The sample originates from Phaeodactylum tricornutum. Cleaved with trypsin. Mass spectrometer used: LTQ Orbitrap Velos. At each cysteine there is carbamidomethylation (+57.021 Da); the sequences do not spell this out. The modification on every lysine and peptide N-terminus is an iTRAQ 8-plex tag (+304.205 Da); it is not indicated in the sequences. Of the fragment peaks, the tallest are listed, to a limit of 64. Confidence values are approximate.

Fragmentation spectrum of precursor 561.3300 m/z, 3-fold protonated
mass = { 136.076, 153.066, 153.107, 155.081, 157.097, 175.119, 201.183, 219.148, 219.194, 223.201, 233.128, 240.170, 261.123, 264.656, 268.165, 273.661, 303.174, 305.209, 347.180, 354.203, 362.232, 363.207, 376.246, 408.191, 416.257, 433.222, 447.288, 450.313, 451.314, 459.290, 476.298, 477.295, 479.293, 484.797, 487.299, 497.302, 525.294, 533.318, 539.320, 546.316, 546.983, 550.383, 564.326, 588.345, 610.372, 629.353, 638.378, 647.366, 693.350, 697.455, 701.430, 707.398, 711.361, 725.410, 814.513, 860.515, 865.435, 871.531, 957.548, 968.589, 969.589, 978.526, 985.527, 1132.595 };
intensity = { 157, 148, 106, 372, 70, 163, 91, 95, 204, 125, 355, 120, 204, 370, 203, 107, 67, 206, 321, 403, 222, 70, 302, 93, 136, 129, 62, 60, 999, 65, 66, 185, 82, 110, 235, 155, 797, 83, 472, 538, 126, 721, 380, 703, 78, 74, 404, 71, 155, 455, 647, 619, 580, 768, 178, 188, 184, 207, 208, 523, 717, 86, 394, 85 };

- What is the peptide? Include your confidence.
  GYISPYFVK
P(correct): 99%

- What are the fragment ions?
  451.314 [y(1)], 525.294 [b(2)], 725.410 [b(4)], 550.383 [y(2)], 707.398 [b(4)-H2O], 697.455 [y(3)], 638.378 [b(3)], 985.527 [b(6)], 362.232 [b(1)], 305.209 [cleaved tag], 860.515 [y(4)], 136.076 [immonium Y], 497.302 [a(2)], 408.191 [int PYF], 1132.595 [b(7)], 479.293 [y(5)(2+)]

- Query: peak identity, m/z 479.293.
  At m/z 479.293 the ion is y(5)(2+), which denotes the last 5 residues (PYFVK), charge 2+.

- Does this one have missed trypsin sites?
  No missed sites.